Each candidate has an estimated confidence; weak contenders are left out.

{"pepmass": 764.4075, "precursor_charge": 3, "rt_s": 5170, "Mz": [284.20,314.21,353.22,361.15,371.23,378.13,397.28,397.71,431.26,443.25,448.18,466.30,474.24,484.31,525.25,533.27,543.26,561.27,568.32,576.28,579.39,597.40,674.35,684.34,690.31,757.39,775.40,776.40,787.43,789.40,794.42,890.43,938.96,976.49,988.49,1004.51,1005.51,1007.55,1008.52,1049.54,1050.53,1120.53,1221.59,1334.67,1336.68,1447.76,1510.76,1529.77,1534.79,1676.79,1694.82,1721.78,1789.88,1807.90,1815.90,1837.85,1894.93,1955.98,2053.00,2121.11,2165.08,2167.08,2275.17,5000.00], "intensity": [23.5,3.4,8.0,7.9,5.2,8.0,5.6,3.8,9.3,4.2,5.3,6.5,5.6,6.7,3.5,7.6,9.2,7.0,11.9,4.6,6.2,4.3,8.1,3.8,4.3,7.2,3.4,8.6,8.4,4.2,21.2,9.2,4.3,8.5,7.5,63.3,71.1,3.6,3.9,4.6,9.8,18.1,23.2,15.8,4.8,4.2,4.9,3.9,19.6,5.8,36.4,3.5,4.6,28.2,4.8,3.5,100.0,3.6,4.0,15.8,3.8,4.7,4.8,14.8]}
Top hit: GLLISLC(+57.02)SLLTDPNPEHGLNK
ID confidence: 99%
Also possible: none in contention
Modifications: carbamidomethylation on C7; Formula: C100H167N27O32S; Mass error: +0.7 ppm; Explained intensity: 72%; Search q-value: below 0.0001; Observed mass: 2290.201 Da; Order not fixed by the main ion series: G1-L2, P13-N14, P15-E16, G18-K21
Fragment annotation:
431.26: y4
568.32: y5 +H
794.42: y7 +PE
397.71: y7++
1005.51: y9 +PN
1120.53: y10 +D
1221.59: y11 +T
1334.67: y12 +L
1447.76: y13 +L
1534.79: y14 +S
1694.82: y15 +C(+57.02)
1807.90: y16 +L
1894.93: y17 +S
1004.51: y18++ +I
2121.11: y19 +L
284.20: b3 +GLL
397.28: b4 +I
484.31: b5 +S
597.40: b6 +L
776.40: y7-H2O
988.49: y9-NH3
1789.88: y16-H2O
938.96: y17-H2O++
466.30: b5-H2O
579.39: b6-H2O
314.21: internal LIS
443.25: internal LLTD
448.18: internal SLC(+57.02)S
474.24: internal ISLC(+57.02)

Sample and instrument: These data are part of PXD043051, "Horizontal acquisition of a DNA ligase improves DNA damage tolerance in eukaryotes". Species of origin: Adineta vaga. Sample conditions: material: whole animal soluble protein extract. The digestion used trypsin. The instrument used was timsTOF Pro.